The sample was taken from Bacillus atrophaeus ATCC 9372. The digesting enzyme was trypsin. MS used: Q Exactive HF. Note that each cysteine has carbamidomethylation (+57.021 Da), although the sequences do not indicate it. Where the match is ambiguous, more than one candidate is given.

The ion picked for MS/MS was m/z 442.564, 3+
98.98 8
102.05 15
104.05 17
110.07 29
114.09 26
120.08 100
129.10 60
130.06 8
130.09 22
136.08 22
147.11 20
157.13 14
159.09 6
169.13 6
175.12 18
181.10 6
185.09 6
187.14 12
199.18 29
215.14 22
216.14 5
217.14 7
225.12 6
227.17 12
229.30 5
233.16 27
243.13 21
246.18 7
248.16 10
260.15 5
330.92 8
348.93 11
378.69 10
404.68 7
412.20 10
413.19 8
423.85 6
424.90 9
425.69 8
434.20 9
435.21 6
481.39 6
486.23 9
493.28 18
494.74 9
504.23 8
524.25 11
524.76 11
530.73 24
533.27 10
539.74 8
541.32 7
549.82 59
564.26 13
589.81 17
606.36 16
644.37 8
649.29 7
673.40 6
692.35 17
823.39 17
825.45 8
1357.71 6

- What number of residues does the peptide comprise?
  Peptide length = 11 residues.

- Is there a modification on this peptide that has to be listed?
  No reportable modification.

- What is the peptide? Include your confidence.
  FLELMKESNSK
Conf.: very strong, 99%

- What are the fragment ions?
  102.05: Imm-E
104.05: Imm-M
120.08: Imm-F
129.10: y1-18
130.09: y1-17
147.11: y1
233.16: a2
412.20: y7^2
524.25: y9-18^2
533.27: y9^2
564.26: y5
589.81: y10^2
692.35: y6
823.39: y7

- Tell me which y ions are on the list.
  y1, y5, y6, y7, y9 and y10.

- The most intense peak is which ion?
  It is Imm-F at m/z 120.08: the immonium ion of phenylalanine.

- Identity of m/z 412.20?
  m/z 412.20 is identified as y7^2, representing the last 7 residues (MKESNSK), charge 2+.